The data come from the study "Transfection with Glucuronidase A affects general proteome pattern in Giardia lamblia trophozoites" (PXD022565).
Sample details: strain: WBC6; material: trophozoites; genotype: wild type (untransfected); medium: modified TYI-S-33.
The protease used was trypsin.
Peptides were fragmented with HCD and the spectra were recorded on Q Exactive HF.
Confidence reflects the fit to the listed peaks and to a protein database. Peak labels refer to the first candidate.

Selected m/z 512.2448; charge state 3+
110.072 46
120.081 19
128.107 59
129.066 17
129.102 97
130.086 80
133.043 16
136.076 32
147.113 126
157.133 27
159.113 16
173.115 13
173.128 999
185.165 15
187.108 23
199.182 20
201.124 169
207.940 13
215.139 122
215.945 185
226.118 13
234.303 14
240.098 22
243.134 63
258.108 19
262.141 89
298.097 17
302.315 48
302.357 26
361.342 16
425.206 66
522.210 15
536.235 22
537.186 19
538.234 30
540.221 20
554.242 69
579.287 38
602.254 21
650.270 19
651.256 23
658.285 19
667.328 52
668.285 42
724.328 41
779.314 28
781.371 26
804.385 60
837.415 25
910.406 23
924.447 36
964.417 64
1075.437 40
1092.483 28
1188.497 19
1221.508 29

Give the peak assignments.
y1 at 147.11 | y2 at 262.14 | y3 at 425.21 | y4 at 554.24 | y5 at 667.33 | y6 at 804.39 | y7 at 964.42 | y8 at 1092.48 | y9 at 1221.51 | b2 at 201.12 | y1-H2O at 129.10 | y1-NH3 at 130.09 | y4-H2O at 536.24 | y8-NH3 at 1075.44 | y8-NH3++ at 538.23 | y9-H2O++ at 602.25 | a2 at 173.13 | internal-IE-CO at 215.14 | internal-EQ-H2O at 240.10 | internal-IE at 243.13 | internal-EQ at 258.11 | internal-C[+57.0215]H at 298.10 | internal-C[+57.0215]HIE at 540.22 | imm(H) at 110.07 | imm(C(cam)) at 133.04 | imm(Y) at 136.08

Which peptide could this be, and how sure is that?
SIIEQC[+57.0215]HIEYDK [almost certain]

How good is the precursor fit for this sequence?
The m/z should be 512.2451 in theory, so the error is -0.5 ppm.

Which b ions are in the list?
b2.

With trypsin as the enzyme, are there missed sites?
None.

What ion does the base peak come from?
The annotation at m/z 173.128 is a2, which stands for the first 2 residues (SI), charge 1+, minus CO.